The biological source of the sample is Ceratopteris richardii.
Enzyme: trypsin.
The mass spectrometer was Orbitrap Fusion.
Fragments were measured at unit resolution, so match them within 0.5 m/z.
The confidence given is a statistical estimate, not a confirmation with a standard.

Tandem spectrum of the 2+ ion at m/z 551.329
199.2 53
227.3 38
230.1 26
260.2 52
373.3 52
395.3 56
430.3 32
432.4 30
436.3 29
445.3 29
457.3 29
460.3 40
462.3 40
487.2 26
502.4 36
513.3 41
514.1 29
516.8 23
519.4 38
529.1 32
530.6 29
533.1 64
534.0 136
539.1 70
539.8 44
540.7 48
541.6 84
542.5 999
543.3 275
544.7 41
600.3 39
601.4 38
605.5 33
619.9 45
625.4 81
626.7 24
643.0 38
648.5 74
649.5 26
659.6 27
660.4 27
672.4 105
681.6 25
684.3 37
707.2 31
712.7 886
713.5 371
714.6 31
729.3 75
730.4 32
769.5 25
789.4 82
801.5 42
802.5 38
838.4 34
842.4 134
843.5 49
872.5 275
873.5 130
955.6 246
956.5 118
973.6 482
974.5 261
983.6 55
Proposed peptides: {"KTAEAVEILK": "almost certain, 99%"}
Matched intensity: 52%
Backbone bonds with an ion: 8 of 9
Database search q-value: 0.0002
Neutral mass: 1100.643 Da
Stretches of unproven order: A5-V6
Peaks accounted for: 230.1: b2; 260.2: y2; 373.3: y3; 430.3: b4; 487.2: y9^2+; 502.4: y4; 542.5: precursor-H2O^2+; 543.3: precursor-NH3^2+; 600.3: b6; 672.4: y6; 729.3: b7; 730.4: b7 isotope; 801.5: y7; 842.4: b8; 843.5: b8 isotope; 872.5: y8; 873.5: y8 isotope; 955.6: b9; 973.6: y9; 974.5: y9 isotope